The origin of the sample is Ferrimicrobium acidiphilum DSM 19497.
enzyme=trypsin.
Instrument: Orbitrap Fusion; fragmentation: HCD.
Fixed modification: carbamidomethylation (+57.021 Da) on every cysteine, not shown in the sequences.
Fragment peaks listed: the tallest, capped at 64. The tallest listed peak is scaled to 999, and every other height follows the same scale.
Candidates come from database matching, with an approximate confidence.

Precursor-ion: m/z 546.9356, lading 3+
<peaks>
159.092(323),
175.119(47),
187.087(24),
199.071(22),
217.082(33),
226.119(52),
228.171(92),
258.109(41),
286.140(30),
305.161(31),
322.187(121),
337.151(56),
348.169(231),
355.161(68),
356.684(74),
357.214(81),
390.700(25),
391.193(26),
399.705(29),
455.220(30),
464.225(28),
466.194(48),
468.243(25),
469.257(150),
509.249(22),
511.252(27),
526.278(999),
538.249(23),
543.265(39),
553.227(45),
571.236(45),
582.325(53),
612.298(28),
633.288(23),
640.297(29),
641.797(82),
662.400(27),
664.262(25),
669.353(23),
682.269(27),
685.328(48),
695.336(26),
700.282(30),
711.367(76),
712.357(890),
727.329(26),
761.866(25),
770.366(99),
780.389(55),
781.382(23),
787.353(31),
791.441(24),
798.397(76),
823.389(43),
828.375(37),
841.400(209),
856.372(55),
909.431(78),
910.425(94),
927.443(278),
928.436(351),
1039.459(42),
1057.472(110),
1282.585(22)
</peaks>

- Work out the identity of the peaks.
  imm W 159.092, y1 175.119, internal ES-H2O 199.071, internal ES 217.082, internal PQ 226.119, b2 228.171, internal QE 258.109, y2-NH3 305.161, y2 322.187, internal EPQ-H2O 337.151, y5-NH3++ 348.169, internal EPQ 355.161, y5++ 356.684, b3 357.214, b7-H2O++ 390.700, b7-NH3++ 391.193, b7++ 399.705, b8-H2O++ 455.220, b8++ 464.225, y3 469.257, y4-NH3 509.249, y4 526.278, internal WGFF 538.249, internal PQESE 571.236, b5 582.325, y10-NH3++ 633.288, y10++ 641.797, y5-NH3 695.336, b6 711.367, y5 712.357, y12++ 770.366, b7-H2O 780.389, b7 798.397, y6-H2O 823.389, y6 841.400, b8-H2O 909.431, b8 927.443, y7 928.436, y8-H2O 1039.459, y8 1057.472, y10 1282.585

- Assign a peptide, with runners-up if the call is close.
  #1 VKEPQESEWGFFR (high, 99%)

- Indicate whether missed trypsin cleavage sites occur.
  1, C-terminal to K2.

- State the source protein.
  Alanine dehydrogenase 1 (ald, A0A0D8FYF4), residues 75 to 87.

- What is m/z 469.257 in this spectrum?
  The annotation at m/z 469.257 is y3, which stands for the last 3 residues (FFR), charge 1+.

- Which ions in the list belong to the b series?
  b2, b3, b5, b6, b7 and b8.